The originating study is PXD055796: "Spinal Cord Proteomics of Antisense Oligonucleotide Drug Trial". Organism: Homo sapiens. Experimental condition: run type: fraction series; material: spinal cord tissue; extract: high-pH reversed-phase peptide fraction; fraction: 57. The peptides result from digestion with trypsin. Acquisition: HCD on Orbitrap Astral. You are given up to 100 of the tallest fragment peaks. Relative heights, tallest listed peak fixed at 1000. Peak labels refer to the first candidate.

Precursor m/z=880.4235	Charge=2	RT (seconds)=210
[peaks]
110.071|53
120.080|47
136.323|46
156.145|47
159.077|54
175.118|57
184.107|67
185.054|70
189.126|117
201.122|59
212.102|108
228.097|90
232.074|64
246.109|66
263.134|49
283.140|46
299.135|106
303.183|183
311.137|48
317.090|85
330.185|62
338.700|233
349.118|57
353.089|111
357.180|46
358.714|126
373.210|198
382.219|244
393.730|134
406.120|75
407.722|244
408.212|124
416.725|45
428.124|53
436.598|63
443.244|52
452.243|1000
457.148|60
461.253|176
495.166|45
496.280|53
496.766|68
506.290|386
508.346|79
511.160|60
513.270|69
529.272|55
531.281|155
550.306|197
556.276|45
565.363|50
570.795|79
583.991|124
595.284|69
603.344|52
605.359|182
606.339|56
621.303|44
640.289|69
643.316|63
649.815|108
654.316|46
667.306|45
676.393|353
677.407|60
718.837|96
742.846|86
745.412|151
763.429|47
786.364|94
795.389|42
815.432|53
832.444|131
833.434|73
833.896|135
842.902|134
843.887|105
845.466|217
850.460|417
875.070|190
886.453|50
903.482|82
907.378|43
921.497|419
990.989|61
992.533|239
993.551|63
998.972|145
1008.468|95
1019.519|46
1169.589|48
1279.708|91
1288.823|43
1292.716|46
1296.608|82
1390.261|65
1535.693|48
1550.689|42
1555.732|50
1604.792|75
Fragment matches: 189.13 is y2+ | 228.10 is internal-ASS-H2O | 246.11 is internal-ASS | 506.29 is b2+ | 605.36 is b3+ | 676.39 is b4+ | 745.41 is b5-H2O+ | 763.43 is b5+ | 832.44 is b6-H2O+ | 833.43 is b6-NH3+ | 850.46 is b6+ | 903.48 is b7-H2O+ | 921.50 is b7+ | 992.53 is b8+
Top candidate: [TMTpro]-SNVASSAAC[Carbamidomethyl]SSASSLG
Estimated confidence: 99%
Elemental formula: C63[13C]7H119N19[15N]2O29S; Matched intensity: 25%; Backbone bonds with an ion: 8 of 15; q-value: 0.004; Termini: one end was not made by the enzyme; Residues the ladder does not order: S1-N2, C9-S14, L15-G16